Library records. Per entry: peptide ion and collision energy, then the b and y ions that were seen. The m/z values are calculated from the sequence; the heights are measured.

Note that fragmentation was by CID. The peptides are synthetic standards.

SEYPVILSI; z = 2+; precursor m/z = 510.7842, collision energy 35
217.08(4%) = b2
219.13(16%) = y2
332.22(44%) = y3
380.15(14%) = b3
445.30(59%) = y4
477.20(3%) = b4
576.27(9%) = b5
641.42(12%) = y6
689.35(100%) = b6
802.43(27%) = b7
804.49(3%) = y7
889.47(17%) = b8

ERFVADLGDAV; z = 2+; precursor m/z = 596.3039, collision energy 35
189.12(3%) = y2
286.15(4%) = b2
302.17(1%) = b5^2+
304.15(1%) = y3
359.68(1%) = b6^2+
361.17(4%) = y4
416.22(2%) = b7^2+
433.22(2%) = b3
444.73(3%) = b8^2+
474.26(10%) = y5
502.25(24%) = b9^2+
532.29(10%) = b4
537.76(100%) = b10^2+
589.28(1%) = y6
603.32(10%) = b5
660.32(7%) = y7
718.35(13%) = b6
759.39(1%) = y8
831.44(22%) = b7
888.46(6%) = b8
906.46(3%) = y9
1003.48(20%) = b9
1074.52(9%) = b10

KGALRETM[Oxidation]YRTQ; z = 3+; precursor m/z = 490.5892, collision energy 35
147.08(1%) = y1
186.12(1%) = b2
248.12(1%) = y2
257.16(1%) = b3
263.68(1%) = b5^2+
284.15(1%) = y4^2+
328.20(1%) = b6^2+
357.67(1%) = y5^2+
370.24(1%) = b4
378.72(1%) = b7^2+
404.23(1%) = y3
408.19(1%) = y6^2+
452.24(1%) = b8^2+
526.35(1%) = b5
533.77(1%) = b9^2+
550.76(1%) = y8^2+
567.29(2%) = y4
607.30(2%) = y9^2+
611.82(1%) = b10^2+
642.82(9%) = y10^2+
655.39(1%) = b6
662.35(13%) = b11^2+
671.33(100%) = y11^2+
714.32(1%) = y5
756.44(1%) = b7
815.37(1%) = y6
903.47(1%) = b8
944.41(1%) = y7
1066.54(1%) = b9
1213.60(1%) = y9

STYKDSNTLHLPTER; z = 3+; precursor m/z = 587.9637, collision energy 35
175.12(3%) = y1
189.09(2%) = b2
203.11(1%) = y3^2+
251.63(2%) = y4^2+
298.14(1%) = b5^2+
304.16(1%) = y2
308.18(1%) = y5^2+
352.15(1%) = b3
376.71(37%) = y6^2+
398.68(2%) = b7^2+
405.21(1%) = y3
433.25(4%) = y7^2+
449.20(3%) = b8^2+
480.25(5%) = b4
483.77(7%) = y8^2+
502.26(100%) = y4
505.74(2%) = b9^2+
574.27(61%) = b10^2+
584.31(1%) = y10^2+
595.27(5%) = b5
615.35(46%) = y5
630.81(44%) = b11^2+
641.82(41%) = y11^2+
679.34(2%) = b12^2+
682.30(2%) = b6
705.87(24%) = y12^2+
752.40(44%) = y6
787.40(30%) = y13^2+
794.39(9%) = b14^2+
796.35(4%) = b7
865.49(2%) = y7
897.39(12%) = b8
966.54(1%) = y8
1010.48(17%) = b9
1147.54(1%) = b10
1167.61(1%) = y10
1260.62(1%) = b11

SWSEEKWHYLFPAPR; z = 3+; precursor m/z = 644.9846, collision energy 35
220.63(1%) = y4^2+
272.17(2%) = y2
274.12(14%) = b2
294.17(1%) = y5^2+
343.21(2%) = y3
361.15(2%) = b3
374.17(1%) = b6^2+
432.24(2%) = y7^2+
440.26(43%) = y4
467.21(3%) = b7^2+
490.19(2%) = b4
500.77(3%) = y8^2+
535.74(13%) = b8^2+
587.33(36%) = y5
617.27(22%) = b9^2+
619.24(2%) = b5
657.86(4%) = y10^2+
673.81(13%) = b10^2+
700.41(24%) = y6
722.38(9%) = y11^2+
747.33(23%) = b6
747.35(23%) = b11^2+
786.90(11%) = y12^2+
795.87(1%) = b12^2+
830.42(100%) = y13^2+
831.39(19%) = b13^2+
863.48(15%) = y7
923.46(1%) = y14^2+
933.41(2%) = b7
1000.54(2%) = y8
1070.47(4%) = b8
1186.62(1%) = y9
1233.53(1%) = b9
1314.71(1%) = y10
1346.62(1%) = b10
1493.68(1%) = b11

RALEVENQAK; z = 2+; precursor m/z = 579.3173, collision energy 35
218.15(14%) = y2
228.15(3%) = b2
285.17(3%) = b5^2+
295.15(1%) = y5^2+
341.23(14%) = b3
346.21(6%) = y3
349.70(8%) = b6^2+
406.72(12%) = b7^2+
409.21(3%) = y7^2+
460.25(46%) = y4
465.75(6%) = y8^2+
470.27(83%) = b4
470.75(83%) = b8^2+
506.26(22%) = b9^2+
569.34(83%) = b5
589.29(6%) = y5
688.36(31%) = y6
698.38(100%) = b6
812.43(34%) = b7
817.41(4%) = y7
930.49(5%) = y8
940.48(48%) = b8
1001.53(9%) = y9
1011.52(71%) = b9

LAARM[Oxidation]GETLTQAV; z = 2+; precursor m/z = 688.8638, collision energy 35
256.17(1%) = b3
317.18(2%) = y3
373.19(1%) = b7^2+
412.27(1%) = b4
418.23(5%) = y4
480.25(2%) = b9^2+
531.31(4%) = y5
559.30(4%) = b5
561.28(1%) = y10^2+
594.81(29%) = b11^2+
596.80(2%) = y11^2+
616.32(4%) = b6
630.32(100%) = b12^2+
632.32(6%) = y12^2+
632.36(6%) = y6
745.37(4%) = b7
761.40(1%) = y7
818.43(1%) = y8
846.41(4%) = b8
959.50(14%) = b9
965.46(1%) = y9
1060.55(10%) = b10
1121.56(1%) = y10
1188.60(2%) = b11
1192.60(1%) = y11
1259.64(1%) = b12

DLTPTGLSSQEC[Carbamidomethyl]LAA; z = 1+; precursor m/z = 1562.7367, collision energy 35
434.21(1%) = y4
528.27(1%) = b5
563.25(1%) = y5
585.29(1%) = b6
691.31(1%) = y6
698.37(2%) = b7
778.34(3%) = y7
785.40(2%) = b8
865.37(5%) = y8
872.44(2%) = b9
978.46(2%) = y9
1000.49(8%) = b10
1035.48(7%) = y10
1129.54(16%) = b11
1136.53(2%) = y11
1233.58(96%) = y12
1289.57(12%) = b12
1334.63(32%) = y13
1402.65(52%) = b13
1447.71(2%) = y14
1473.69(100%) = b14

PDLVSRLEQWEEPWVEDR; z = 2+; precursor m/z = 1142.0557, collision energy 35
326.17(1%) = b3
419.19(1%) = y3
425.24(1%) = b4
512.27(1%) = b5
518.26(1%) = y4
612.82(1%) = b10^2+
623.28(1%) = y9^2+
668.37(2%) = b6
677.34(1%) = b11^2+
687.31(1%) = y10^2+
704.34(1%) = y5
781.46(1%) = b7
790.39(1%) = b13^2+
801.39(28%) = y6
808.37(1%) = y12^2+
883.43(1%) = b14^2+
886.42(1%) = y13^2+
910.50(9%) = b8
929.94(1%) = y14^2+
930.43(10%) = y7
932.97(1%) = b15^2+
979.47(1%) = y15^2+
997.49(1%) = b16^2+
1036.02(100%) = y16^2+
1038.56(4%) = b9
1055.00(1%) = b17^2+
1059.47(4%) = y8
1093.53(3%) = y17^2+
1224.64(3%) = b10
1245.55(4%) = y9
1353.68(14%) = b11
1373.61(8%) = y10
1482.72(31%) = b12
1502.65(3%) = y11
1579.78(1%) = b13
1615.74(6%) = y12
1765.85(2%) = b14
1771.84(1%) = y13
1858.87(1%) = y14
1864.92(2%) = b15
1993.97(8%) = b16

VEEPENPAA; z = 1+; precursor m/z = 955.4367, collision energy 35
358.16(1%) = b3
372.19(10%) = y4
455.21(2%) = b4
584.26(4%) = b5
598.28(93%) = y6
698.30(100%) = b6
727.33(34%) = y7
795.35(10%) = b7
866.39(57%) = b8

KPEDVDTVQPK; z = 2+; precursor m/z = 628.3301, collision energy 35
226.15(24%) = b2
244.17(47%) = y2
285.15(1%) = b5^2+
286.67(1%) = y5^2+
344.19(1%) = y6^2+
355.20(14%) = b3
372.22(5%) = y3
393.19(1%) = b7^2+
393.72(1%) = y7^2+
470.22(10%) = b4
471.29(5%) = y4
506.75(1%) = b9^2+
555.28(5%) = b10^2+
564.28(57%) = y10^2+
569.29(9%) = b5
572.34(39%) = y5
684.32(30%) = b6
687.37(12%) = y6
785.37(5%) = b7
786.44(21%) = y7
884.44(25%) = b8
901.46(23%) = y8
1012.49(100%) = b9
1030.51(35%) = y9
1109.55(3%) = b10
1127.56(37%) = y10

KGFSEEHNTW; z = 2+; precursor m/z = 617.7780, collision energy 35
186.12(1%) = b2
205.10(3%) = y1
275.14(1%) = b5^2+
306.14(9%) = y2
333.19(1%) = b3
339.66(1%) = b6^2+
408.17(4%) = y6^2+
408.19(4%) = b7^2+
420.19(3%) = y3
420.22(3%) = b4
451.69(2%) = y7^2+
465.21(33%) = b8^2+
515.73(100%) = b9^2+
525.22(2%) = y8^2+
549.27(6%) = b5
557.25(6%) = y4
678.31(6%) = b6
686.29(3%) = y5
815.33(22%) = y6
815.37(22%) = b7
902.36(5%) = y7
929.41(15%) = b8
1030.46(4%) = b9
1049.43(2%) = y8
1106.45(8%) = y9

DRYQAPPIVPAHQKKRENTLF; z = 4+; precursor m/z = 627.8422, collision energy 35
218.10(1%) = b3^2+
272.14(1%) = b2
279.17(1%) = y2
282.13(1%) = b4^2+
303.17(1%) = y7^3+
317.65(3%) = b5^2+
366.18(9%) = b6^2+
380.22(1%) = y3
390.21(1%) = y6^2+
414.70(12%) = b7^2+
434.24(6%) = y10^3+
435.20(2%) = b3
449.24(1%) = b12^3+
454.25(3%) = y7^2+
471.25(15%) = b8^2+
490.27(14%) = y12^3+
491.92(1%) = b13^3+
494.26(2%) = y4
518.30(2%) = y8^2+
520.78(16%) = b9^2+
523.29(7%) = y13^3+
534.62(5%) = b14^3+
563.26(15%) = b4
569.31(5%) = b10^2+
577.32(6%) = b15^3+
593.34(22%) = y15^3+
604.82(7%) = b11^2+
634.29(31%) = b5
649.37(2%) = y17^3+
650.86(3%) = y10^2+
672.37(2%) = b17^3+
673.35(2%) = b12^2+
686.38(2%) = y11^2+
710.38(3%) = b18^3+
731.35(9%) = b6
734.90(100%) = y12^2+
744.07(6%) = b19^3+
746.41(4%) = y19^3+
779.40(2%) = y6
781.76(34%) = b20^3+
784.44(28%) = y13^2+
801.43(4%) = b14^2+
828.40(2%) = b7
840.98(25%) = y14^2+
865.48(1%) = b15^2+
889.51(86%) = y15^2+
907.50(2%) = y7
938.03(22%) = y16^2+
941.48(10%) = b8
943.53(2%) = b16^2+
973.55(1%) = y17^2+
1008.05(1%) = b17^2+
1035.59(1%) = y8
1037.58(1%) = y18^2+
1040.55(3%) = b9
1115.60(1%) = b19^2+
1119.11(1%) = y19^2+
1163.65(1%) = y9
1468.80(1%) = y12
1680.95(1%) = y14

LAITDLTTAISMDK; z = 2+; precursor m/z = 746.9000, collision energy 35
262.14(5%) = y2
298.21(8%) = b3
383.19(3%) = y7^2+
393.18(12%) = y3
399.26(8%) = b4
433.72(1%) = y8^2+
480.21(100%) = y4
490.26(1%) = y9^2+
514.29(21%) = b5
547.77(1%) = y10^2+
593.30(30%) = y5
598.30(2%) = y11^2+
627.37(26%) = b6
654.84(29%) = y12^2+
664.33(30%) = y6
690.36(3%) = y13^2+
765.38(47%) = y7
829.47(10%) = b8
866.43(82%) = y8
900.50(26%) = b9
979.51(41%) = y9
1013.59(51%) = b10
1094.54(47%) = y10
1100.62(8%) = b11
1195.59(77%) = y11
1231.66(1%) = b12
1308.67(21%) = y12
1346.69(5%) = b13
1379.71(3%) = y13